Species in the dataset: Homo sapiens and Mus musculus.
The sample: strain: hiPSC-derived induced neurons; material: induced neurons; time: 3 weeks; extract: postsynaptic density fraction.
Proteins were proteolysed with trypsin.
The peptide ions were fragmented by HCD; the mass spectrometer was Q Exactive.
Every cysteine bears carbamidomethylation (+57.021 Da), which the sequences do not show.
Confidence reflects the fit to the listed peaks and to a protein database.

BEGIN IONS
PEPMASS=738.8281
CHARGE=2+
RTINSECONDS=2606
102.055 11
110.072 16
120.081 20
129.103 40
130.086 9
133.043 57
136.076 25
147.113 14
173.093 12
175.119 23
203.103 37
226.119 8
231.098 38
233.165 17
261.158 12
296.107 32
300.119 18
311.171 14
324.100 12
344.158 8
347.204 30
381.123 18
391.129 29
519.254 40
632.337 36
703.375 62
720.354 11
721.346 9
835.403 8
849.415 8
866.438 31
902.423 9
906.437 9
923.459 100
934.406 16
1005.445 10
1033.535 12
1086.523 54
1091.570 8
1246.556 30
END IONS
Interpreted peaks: {"y1 +R": 175.119, "y3 +AT": 347.204, "y5 +GD": 519.254, "y6 +L": 632.337, "y7 +A": 703.375, "y8 +Y": 866.438, "y9 +G": 923.459, "y10 +Y": 1086.523, "y11 +C": 1246.556, "b2 +TE": 231.098, "b3 +C": 391.129, "y8-NH3": 849.415, "y9-NH3": 906.437, "a2": 203.103, "internal AT": 173.093, "internal CY-CO": 296.107, "internal CY": 324.100, "internal CYG": 381.123, "imm. E": 102.055, "imm. C(cam)": 133.043, "imm. Y": 136.076}
Ranked matches:
* TECYGYALGDATR, 99%
Modified residues: only the fixed ones; Elemental formula: C62H93N17O23S; Theoretical neutral mass: 1475.6351 Da; Precursor mass error: +4.4 ppm; Matched intensity: 73%; Backbone bonds with an ion: 9 of 12; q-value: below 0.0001; Measured neutral mass: 1475.642 Da